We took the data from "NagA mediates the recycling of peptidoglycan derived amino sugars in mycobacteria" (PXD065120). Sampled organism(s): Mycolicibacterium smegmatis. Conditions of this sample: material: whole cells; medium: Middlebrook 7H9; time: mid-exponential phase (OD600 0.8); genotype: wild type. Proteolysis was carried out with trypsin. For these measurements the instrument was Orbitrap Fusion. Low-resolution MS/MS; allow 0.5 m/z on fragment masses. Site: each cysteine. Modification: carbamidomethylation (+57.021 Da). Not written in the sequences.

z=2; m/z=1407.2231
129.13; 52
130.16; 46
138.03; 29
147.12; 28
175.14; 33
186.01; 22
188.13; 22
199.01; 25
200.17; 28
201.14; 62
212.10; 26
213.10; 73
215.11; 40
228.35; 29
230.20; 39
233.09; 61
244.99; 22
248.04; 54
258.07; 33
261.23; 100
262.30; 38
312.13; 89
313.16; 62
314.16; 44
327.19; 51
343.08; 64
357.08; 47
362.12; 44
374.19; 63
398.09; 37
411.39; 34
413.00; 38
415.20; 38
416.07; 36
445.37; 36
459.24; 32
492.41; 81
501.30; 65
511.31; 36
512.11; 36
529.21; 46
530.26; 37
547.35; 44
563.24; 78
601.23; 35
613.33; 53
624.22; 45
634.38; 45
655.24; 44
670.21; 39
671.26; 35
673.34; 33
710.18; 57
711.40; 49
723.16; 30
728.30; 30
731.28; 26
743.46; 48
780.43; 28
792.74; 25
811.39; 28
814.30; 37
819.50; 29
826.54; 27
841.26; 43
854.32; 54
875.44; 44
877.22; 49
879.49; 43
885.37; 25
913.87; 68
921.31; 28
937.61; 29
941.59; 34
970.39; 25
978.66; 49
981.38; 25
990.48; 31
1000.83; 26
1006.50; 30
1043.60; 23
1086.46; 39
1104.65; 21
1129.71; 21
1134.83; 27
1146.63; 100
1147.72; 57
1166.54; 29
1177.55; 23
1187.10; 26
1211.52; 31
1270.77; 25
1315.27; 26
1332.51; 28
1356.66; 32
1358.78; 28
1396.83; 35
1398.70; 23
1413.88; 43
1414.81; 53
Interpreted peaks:
| m/z | ion |
|---|---|
| 147.12 | y1 |
| 248.04 | y2 |
| 492.41 | y4 |
| 563.24 | y5 |
| 634.38 | y6 |
| 1146.63 | y12 |
| 1356.66 | y14 |
| 1413.88 | y15 |
| 261.23 | b2 |
| 547.35 | b5 |
| 129.13 | y1-H2O |
| 1129.71 | y12-NH3 |
| 415.20 | b4-H2O |
| 529.21 | b5-H2O |
| 233.09 | a2 |
| 731.28 | a7 |
| 978.66 | y10 or y21++ |
| 1147.72 | y12 13C |
Candidate peptides: {"FIATNPDVTGPSAEGPLPATGSVAAMITK": 0.90}
Mods: none | Mass error: -0.0 ppm | Matched intensity: 24% | Bonds covered: 10 of 28